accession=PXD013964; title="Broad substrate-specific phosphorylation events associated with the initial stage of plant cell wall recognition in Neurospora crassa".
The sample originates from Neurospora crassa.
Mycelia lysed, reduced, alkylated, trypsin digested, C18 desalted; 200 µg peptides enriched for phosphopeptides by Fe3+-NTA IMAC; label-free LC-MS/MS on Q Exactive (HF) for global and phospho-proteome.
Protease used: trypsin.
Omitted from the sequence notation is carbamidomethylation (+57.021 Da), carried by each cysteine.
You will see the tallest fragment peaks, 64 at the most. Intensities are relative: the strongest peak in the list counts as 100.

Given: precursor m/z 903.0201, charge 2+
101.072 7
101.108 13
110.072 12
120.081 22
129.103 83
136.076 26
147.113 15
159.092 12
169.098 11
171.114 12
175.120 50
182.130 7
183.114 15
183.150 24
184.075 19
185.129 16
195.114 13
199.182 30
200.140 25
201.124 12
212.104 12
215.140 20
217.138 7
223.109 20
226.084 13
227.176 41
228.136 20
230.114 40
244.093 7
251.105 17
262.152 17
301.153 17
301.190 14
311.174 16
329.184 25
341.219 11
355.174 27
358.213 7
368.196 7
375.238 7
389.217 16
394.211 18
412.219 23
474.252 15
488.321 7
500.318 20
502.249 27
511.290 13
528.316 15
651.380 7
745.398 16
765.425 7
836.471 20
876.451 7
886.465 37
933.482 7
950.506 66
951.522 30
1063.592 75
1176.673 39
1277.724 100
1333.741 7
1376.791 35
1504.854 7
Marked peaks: Imm-Q 101.072, a1 101.108, Imm-Y 136.076, y1 175.120, b2-H2O 182.130, b2-NH3 183.114, int LL-CO 199.182, b2 200.140, int VT 201.124, int TQ-H2O 212.104, int TL 215.140, int LL 227.176, int QV 228.136, int TQ 230.114, y2 262.152, int ATQ 301.153, b3 301.190, int TQV-H2O 311.174, int TQV 329.184, int LLN 341.219, y3-NH3 358.213, y3 375.238, b4-NH3 412.219, y4 488.321, a5 500.318, b5-NH3 511.290, b5 528.316, y5 651.380, y6 765.425, y7 836.471, y8-NH3 933.482, y8 950.506, y9 1063.592, y10 1176.673, y11 1277.724, y12 1376.791, y13 1504.854
Best match: KATQVTLLNANYLLSR [almost certain]
Molecular formula: C80H137N23O24
Theoretical neutral mass: 1804.0207 Da
Explained intensity: 63%
Organism: Neurospora crassa
Order not fixed by the main ion series: K1-A2